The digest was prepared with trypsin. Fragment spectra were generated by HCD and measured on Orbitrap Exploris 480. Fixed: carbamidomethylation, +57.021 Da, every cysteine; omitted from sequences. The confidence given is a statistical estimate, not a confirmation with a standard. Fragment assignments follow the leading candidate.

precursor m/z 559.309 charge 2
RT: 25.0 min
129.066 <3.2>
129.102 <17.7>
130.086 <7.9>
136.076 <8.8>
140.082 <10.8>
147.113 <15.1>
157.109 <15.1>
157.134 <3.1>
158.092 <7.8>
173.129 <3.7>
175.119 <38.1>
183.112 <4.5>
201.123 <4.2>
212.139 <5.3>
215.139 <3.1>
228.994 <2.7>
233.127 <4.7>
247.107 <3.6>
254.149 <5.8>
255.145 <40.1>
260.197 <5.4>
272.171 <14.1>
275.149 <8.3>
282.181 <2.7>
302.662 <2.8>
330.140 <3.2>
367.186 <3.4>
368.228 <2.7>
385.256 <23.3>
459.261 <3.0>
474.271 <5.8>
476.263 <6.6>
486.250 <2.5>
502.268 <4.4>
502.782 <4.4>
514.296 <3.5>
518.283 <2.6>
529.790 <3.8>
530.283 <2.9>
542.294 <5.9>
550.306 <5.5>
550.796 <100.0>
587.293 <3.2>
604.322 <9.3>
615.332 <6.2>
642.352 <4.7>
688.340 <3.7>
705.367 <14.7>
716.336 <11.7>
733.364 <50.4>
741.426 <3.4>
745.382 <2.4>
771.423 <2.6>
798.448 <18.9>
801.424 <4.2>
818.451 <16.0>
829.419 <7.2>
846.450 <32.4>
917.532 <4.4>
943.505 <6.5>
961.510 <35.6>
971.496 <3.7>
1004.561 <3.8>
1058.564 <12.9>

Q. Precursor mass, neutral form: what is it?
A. By the relation M = (m/z − 1.00728) × 2, M is 1116.603 Da.

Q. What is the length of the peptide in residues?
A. 9 residues long.

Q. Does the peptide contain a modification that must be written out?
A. No, there is none to report.

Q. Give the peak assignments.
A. 136.076 imm Y, 157.109 y1-H2O, 158.092 y1-NH3, 175.119 y1, 255.145 y2-NH3, 272.171 y2, 302.662 b5^2, 367.186 b6^2, 368.228 y3-NH3, 385.256 y3, 476.263 b4, 514.296 y4, 550.306 parent-H2O^2, 550.796 parent-NH3^2, 587.293 b5-NH3, 604.322 b5, 642.352 y5, 705.367 a6, 716.336 b6-NH3, 733.364 b6, 741.426 y6, 798.448 y7, 818.451 a7, 829.419 b7-NH3, 846.450 b7, 943.505 b8, 961.510 y8

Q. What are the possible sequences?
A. RYGVQELPR
ID confidence: secure, 99%

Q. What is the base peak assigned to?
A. The signal at m/z 550.796 is annotated parent-NH3^2: the whole peptide after loss of ammonia.

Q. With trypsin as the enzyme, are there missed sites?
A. No cut occurred after R1, so the count is 1.

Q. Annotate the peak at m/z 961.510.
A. The peak at m/z 961.510 is the ion y8, which here means the last 8 residues (YGVQELPR), charge 1+.

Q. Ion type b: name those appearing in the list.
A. b4, b5, b6, b7 and b8.